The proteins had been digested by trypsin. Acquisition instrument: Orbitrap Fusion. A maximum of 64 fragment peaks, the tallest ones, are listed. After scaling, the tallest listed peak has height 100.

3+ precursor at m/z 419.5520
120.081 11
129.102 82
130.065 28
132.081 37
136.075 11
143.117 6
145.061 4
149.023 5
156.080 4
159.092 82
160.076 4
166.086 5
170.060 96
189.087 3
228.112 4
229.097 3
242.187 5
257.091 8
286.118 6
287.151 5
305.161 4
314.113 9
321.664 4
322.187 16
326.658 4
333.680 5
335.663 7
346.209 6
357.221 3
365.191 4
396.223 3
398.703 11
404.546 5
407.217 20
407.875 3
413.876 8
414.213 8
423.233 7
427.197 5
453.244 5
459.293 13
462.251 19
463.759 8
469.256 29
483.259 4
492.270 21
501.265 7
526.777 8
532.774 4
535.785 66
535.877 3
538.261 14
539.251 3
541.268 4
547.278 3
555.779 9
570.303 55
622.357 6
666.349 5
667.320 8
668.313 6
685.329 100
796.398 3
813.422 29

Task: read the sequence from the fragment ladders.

Precursor neutral mass is 1255.634 Da (m/z 419.5520, charge state 3+).

Starting from water plus a proton (19.018), the y series reads from the C-terminus:
y1 166.086: +147.068 = F
y2 322.187: +156.101 = R
y3 469.256: +147.069 = F
y4 570.303: +101.047 = T
y5 685.329: +115.026 = D
y6 813.422: +128.093 = K
MH+ - last y ion: 443.22 = a stretch of undetermined residues

Partial sequence: [gap 443.22]KDTFRF.

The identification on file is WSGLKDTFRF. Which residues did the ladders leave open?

443.22 Da is WSGL, whose residues add up to 443.217.
Calculated mass 1255.635 Da; observed 1255.634 Da.

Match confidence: 0.99
Annotation:
120.081 immonium F
145.061 internal SG
159.092 immonium W
166.086 y1+
242.187 internal LK
305.161 y2-NH3+
322.187 y2+
335.663 b6-NH3++
398.703 y6-NH3++
407.217 y6++
413.876 prec-NH3+++
414.213 prec-NH3+++ 13C
463.759 y7++
469.256 y3+
483.259 y8-H2O++
492.270 y8++
526.777 y9-H2O++
535.785 y9++
570.303 y4+
667.320 y5-H2O+
685.329 y5+
796.398 y6-NH3+
813.422 y6+